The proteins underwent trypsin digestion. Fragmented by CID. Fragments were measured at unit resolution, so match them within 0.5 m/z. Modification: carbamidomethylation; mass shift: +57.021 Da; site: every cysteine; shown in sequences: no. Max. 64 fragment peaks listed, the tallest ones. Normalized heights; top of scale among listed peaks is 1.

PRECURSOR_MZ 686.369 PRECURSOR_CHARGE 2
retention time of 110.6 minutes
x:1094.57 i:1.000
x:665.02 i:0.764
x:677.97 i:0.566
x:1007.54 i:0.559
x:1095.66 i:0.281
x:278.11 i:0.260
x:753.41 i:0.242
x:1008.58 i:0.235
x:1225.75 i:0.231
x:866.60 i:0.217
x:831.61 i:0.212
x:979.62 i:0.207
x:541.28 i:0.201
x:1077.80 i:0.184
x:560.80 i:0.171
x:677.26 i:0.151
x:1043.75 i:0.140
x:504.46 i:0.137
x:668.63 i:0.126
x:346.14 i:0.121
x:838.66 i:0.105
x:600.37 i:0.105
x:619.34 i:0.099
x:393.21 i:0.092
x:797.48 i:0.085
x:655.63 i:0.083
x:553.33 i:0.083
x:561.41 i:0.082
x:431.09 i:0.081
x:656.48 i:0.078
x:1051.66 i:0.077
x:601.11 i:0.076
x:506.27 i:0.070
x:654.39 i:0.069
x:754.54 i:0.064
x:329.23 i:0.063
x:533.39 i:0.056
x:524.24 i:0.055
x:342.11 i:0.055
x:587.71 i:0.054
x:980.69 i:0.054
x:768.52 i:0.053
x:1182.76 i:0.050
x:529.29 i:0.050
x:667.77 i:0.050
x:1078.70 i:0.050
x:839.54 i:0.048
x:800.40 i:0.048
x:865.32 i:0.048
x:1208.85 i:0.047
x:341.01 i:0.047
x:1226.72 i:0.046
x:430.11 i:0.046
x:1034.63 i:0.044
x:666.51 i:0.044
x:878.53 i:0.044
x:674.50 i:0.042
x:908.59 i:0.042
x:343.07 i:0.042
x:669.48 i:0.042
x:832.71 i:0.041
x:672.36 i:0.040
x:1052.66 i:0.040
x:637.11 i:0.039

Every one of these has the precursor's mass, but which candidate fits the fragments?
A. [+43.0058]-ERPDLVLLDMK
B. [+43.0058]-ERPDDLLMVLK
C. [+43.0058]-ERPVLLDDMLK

Answer: A
For the b and y ions, the match counts are 15 for A, 7 for B and 6 for C.

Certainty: 85%
Peak labels: 278.11: y(2) | 393.21: y(3) | 506.27: y(4) | 619.34: y(5) | 831.61: y(7) | 1043.75: y(9) | 600.37: y(10)++ | 329.23: b(2) | 541.28: b(4) | 654.39: b(5) | 753.41: b(6) | 866.60: b(7) | 979.62: b(8) | 1094.57: b(9) | 1225.75: b(10) | 1182.76: y(10)-NH3 | 524.24: b(4)-NH3 | 677.26: prec-H2O++ | 754.54: b(6) 13C | 832.71: y(7) 13C | 980.69: b(8) 13C | 1095.66: b(9) 13C | 1226.72: b(10) 13C